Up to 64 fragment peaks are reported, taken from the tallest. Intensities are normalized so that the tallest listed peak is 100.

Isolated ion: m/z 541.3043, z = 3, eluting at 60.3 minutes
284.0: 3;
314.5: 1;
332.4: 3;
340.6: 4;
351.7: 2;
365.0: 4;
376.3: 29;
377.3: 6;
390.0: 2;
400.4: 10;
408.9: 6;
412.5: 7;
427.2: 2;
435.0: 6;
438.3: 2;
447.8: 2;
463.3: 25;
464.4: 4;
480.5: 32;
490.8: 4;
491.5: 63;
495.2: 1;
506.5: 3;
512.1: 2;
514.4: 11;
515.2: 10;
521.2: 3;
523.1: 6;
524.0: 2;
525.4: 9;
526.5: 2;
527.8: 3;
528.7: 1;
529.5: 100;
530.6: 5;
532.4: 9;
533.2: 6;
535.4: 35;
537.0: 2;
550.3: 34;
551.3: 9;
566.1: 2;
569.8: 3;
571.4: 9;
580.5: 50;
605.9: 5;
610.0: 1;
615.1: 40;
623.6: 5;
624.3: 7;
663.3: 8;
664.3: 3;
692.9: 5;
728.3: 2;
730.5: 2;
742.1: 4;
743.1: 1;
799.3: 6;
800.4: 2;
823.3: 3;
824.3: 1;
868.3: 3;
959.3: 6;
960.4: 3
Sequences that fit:
- (+229.16)-LEQQAC(+57.02)LSSK(+229.16), probability 99%
Mods: a TMT 6/10/11-plex tag on the N-terminus, carbamidomethylation on C6 and a TMT 6/10/11-plex tag on K10
Intensity explained: 50%
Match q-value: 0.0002
Organism: Mus musculus
Ion assignments:
376.3	y_1
463.3	y_2
550.3	y_3
663.3	y_4
823.3	y_5
799.3	b_5
400.4	b_5^2
959.3	b_6
480.5	b_6^2
580.5	b_8^2
532.4	y_3-H2O
571.4	b_8-H2O^2
615.1	b_9-H2O^2
535.4	precursor-H2O^3
377.3	y_1 isotope
464.4	y_2 isotope
551.3	y_3 isotope
664.3	y_4 isotope
800.4	b_5 isotope
824.3	y_5 isotope
960.4	b_6 isotope

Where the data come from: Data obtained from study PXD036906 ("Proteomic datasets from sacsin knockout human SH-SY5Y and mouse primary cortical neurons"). This sample is of Mus musculus origin. Enzyme: trypsin. MS/MS fragmentation: CID. Fragment tolerance: 0.5 m/z.